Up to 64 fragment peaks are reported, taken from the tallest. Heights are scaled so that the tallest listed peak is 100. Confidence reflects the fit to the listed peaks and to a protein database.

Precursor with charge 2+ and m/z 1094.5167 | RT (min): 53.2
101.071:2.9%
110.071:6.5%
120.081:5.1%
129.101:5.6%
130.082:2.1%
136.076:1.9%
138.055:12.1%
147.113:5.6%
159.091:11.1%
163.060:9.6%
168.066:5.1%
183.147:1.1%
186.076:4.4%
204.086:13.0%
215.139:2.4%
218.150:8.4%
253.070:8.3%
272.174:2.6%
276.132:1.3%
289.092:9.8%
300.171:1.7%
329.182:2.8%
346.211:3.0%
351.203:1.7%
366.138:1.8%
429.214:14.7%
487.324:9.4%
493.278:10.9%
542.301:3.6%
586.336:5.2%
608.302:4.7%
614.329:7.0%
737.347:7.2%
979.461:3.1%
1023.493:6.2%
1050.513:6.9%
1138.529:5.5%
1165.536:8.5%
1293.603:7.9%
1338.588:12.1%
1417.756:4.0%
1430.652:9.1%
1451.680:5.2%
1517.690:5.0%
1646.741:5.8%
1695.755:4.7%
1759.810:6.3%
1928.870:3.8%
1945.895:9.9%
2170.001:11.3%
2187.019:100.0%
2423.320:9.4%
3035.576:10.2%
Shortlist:
1) IEWLESHQDAEIEDFQAK [0.99]
Modifications: none | Chemical formula: C97H142N24O34 | Precursor mass error: +3.1 ppm | Matched intensity: 47% | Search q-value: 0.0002 | Residues the ladder does not order: I1-E2
Fragment matches: 101.07 imm Q, 110.07 imm H, 120.08 imm F, 129.10 y1-H2O, 147.11 y1, 159.09 imm W, 215.14 a2, 218.15 y2, 272.17 internal WL-CO, 276.13 internal FQ, 300.17 internal WL, 329.18 y3-NH3, 346.21 y3, 429.21 b3, 493.28 y4, 542.30 b4, 608.30 y5, 737.35 y6, 979.46 y8, 1023.49 b8, 1050.51 y9, 1138.53 b9, 1165.54 y10, 1293.60 y11, 1338.59 b11, 1430.65 y12, 1451.68 b12, 1517.69 y13, 1646.74 y14, 1695.76 b14, 1759.81 y15, 1928.87 y16-NH3, 1945.90 y16

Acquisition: The sample was prepared from Acipenser baerii. The digest was prepared with trypsin. MS instrument: Orbitrap Exploris 480.